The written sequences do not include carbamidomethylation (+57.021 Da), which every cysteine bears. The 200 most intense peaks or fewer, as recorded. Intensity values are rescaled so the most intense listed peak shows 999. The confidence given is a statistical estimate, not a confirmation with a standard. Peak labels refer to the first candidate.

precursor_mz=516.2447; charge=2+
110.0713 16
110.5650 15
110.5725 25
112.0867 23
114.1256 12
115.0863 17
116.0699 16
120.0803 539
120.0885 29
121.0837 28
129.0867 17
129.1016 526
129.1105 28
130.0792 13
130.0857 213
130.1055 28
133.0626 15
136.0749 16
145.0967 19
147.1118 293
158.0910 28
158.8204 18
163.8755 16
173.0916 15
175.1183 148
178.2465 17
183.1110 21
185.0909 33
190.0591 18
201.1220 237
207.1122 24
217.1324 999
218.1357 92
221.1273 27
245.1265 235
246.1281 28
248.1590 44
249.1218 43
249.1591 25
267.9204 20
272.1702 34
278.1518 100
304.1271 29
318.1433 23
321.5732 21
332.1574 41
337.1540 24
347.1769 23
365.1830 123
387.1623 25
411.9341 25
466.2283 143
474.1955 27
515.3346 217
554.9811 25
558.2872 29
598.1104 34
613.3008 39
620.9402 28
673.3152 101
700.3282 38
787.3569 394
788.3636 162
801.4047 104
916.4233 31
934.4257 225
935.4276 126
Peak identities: 147.11 y1+, 278.15 y2+, 365.18 y3+, 466.23 y4+, 613.30 y5+, 700.33 y6+, 787.36 y7+, 934.43 y8+, 245.13 b2+, 332.16 b3+, 129.10 y1-H2O+, 130.09 y1-NH3+, 916.42 y8-H2O+, 217.13 a2+, 221.13 internal FT-CO, 249.12 internal FT, 120.08 Imm-F, 121.08 Imm-F iso1, 218.14 a2+ iso1, 246.13 b2+ iso1, 788.36 y7+ iso1, 935.43 y8+ iso1
Match: PFSSFTSMK
Confidence: high
Molecular formula: C47H70N10O14S; Calculated monoisotopic mass: 1030.4794 Da; Precursor error: -4.4 ppm; Share of listed intensity explained: 72%; Bonds covered: 8 of 8; From protein: Ras association domain-containing protein 6 (RASSF6, Q6ZTQ3); Organism: Homo sapiens; Neutral mass: 1030.475 Da; Order not fixed by the main ion series: none

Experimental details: In terms of species, the sample is from Homo sapiens. Protease: trypsin. Tandem mass spectra were obtained by HCD.